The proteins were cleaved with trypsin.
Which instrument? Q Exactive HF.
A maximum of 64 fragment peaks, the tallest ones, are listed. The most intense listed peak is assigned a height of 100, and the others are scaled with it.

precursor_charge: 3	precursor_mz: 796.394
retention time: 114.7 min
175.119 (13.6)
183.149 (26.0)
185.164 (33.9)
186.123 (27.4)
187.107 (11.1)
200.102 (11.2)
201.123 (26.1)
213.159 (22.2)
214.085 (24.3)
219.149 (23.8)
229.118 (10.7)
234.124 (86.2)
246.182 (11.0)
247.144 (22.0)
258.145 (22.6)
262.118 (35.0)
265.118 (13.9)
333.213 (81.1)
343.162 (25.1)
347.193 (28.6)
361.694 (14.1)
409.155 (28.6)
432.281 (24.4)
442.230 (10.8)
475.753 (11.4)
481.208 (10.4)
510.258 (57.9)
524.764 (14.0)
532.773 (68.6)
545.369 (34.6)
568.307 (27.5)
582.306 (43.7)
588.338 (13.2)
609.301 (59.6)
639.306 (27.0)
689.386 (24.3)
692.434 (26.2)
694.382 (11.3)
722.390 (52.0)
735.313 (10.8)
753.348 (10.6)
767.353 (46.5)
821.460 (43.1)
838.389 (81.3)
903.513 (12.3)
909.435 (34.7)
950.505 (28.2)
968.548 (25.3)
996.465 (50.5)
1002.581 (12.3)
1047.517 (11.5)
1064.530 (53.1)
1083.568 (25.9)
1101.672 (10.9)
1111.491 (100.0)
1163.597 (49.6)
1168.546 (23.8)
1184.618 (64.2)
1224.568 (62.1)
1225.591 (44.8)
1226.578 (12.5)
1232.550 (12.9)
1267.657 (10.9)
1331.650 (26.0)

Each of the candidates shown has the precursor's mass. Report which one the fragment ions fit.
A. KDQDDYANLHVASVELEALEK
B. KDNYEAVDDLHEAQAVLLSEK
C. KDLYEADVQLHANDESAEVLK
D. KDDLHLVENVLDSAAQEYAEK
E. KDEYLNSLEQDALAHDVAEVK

D

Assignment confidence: 99%
Fragment assignments: 1111.491 [y10], 838.389 [y7], 532.773 [b9++], 1224.568 [y11], 609.301 [b5], 510.258 [y4], 1064.530 [b9], 722.390 [b6], 996.465 [y9], 1163.597 [b10], 767.353 [y6], 582.306 [b10++], 821.460 [b7], 909.435 [y8], 185.164 [internal-LV-CO], 347.193 [y3], 950.505 [b8], 639.306 [y5], 201.123 [internal-DL-CO], 343.162 [internal-VEN], 258.145 [y2-H2O], 213.159 [internal-LV], 361.694 [b6++], 1047.517 [b9-NH3], 475.753 [b8++], 200.102 [internal-AQ], 442.230 [internal-VENV], 229.118 [internal-DL], 481.208 [internal-DDLH]
Probable co-eluting peptide: NFM(ox)TDEFFLVSVK (2+, m/z 796.89): 246.182 [y2], 262.118 [b2], 333.213 [y3], 409.155 [b3], 432.281 [y4], 545.369 [y5], 692.434 [y6], 968.548 [y8], 1083.568 [y9], 1184.618 [y10], 1331.650 [y11]